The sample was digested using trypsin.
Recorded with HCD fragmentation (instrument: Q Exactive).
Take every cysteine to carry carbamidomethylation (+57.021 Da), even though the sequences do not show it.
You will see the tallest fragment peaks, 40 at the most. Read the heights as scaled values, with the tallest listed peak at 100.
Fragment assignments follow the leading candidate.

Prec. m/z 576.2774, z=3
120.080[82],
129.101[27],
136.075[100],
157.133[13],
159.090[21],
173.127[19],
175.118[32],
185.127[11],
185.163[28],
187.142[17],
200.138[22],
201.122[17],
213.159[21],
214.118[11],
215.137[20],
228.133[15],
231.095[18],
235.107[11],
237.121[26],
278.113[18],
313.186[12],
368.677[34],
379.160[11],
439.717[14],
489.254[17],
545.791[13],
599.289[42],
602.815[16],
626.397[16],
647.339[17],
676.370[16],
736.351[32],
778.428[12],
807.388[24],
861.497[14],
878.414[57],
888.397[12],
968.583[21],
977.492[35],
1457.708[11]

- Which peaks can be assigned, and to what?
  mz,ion
175.118,y1 +R
599.289,y5
736.351,y6 +H
368.677,y6(2+)
807.388,y7 +A
878.414,y8 +A
439.717,y8(2+)
977.492,y9 +V
489.254,y9(2+)
545.791,y10(2+) +I
602.815,y11(2+) +N
231.095,a2
185.163,internal IV-28
200.138,internal NI-28
213.159,internal IV
228.133,internal NI
278.113,internal YN
379.160,internal TYN
120.080,immonium F
136.075,immonium Y

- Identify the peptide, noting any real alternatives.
  EETYNIVAAHGYFGR [99%]

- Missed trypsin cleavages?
  It has none.

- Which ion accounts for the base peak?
  The m/z 136.075 peak is immonium Y, meaning the immonium ion of tyrosine.

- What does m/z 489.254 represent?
  Ion: y9(2+). m/z: 489.254. Corresponds to the last 9 residues (VAAHGYFGR), charge 2+.